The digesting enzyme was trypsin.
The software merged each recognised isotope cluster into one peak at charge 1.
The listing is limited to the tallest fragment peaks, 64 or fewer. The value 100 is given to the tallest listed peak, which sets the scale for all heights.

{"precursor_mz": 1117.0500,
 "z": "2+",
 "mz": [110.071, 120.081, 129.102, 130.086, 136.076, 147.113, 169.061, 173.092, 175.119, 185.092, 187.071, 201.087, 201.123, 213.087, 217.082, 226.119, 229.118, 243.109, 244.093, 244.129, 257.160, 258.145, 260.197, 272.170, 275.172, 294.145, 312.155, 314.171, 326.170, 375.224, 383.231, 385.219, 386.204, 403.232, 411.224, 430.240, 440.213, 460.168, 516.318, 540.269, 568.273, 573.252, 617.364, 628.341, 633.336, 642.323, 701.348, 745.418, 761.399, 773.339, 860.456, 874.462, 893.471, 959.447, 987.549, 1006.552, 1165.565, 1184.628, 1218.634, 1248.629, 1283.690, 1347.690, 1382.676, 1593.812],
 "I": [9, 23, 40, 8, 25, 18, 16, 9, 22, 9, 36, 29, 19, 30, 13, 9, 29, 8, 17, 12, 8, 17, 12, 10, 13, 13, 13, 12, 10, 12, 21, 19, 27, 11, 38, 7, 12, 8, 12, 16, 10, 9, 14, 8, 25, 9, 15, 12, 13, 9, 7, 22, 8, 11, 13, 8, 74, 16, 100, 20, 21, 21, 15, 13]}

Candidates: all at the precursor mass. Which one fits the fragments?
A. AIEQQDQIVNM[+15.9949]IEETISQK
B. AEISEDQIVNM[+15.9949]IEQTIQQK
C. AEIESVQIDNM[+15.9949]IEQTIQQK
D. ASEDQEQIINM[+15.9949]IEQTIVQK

B, namely AEISEDQIVNM[+15.9949]IEQTIQQK. Matched b and y ion counts: 3 for A, 13 for B, 11 for C and 2 for D.

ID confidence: very strong
Ions assigned: 129.102 y1-H2O+, 130.086 y1-NH3+, 147.113 y1+, 173.092 a2+, 201.087 b2+, 257.160 y2-H2O+, 258.145 y2-NH3+, 275.172 y2+, 314.171 b3+, 385.219 y3-H2O+, 386.204 y3-NH3+, 403.232 y3+, 460.168 int(SEDQ), 516.318 y4+, 617.364 y5+, 745.418 y6+, 773.339 b7+, 874.462 y7+, 987.549 y8+, 1184.628 y10-CH4SO+, 1248.629 y10+, 1283.690 y11-CH4SO+, 1347.690 y11+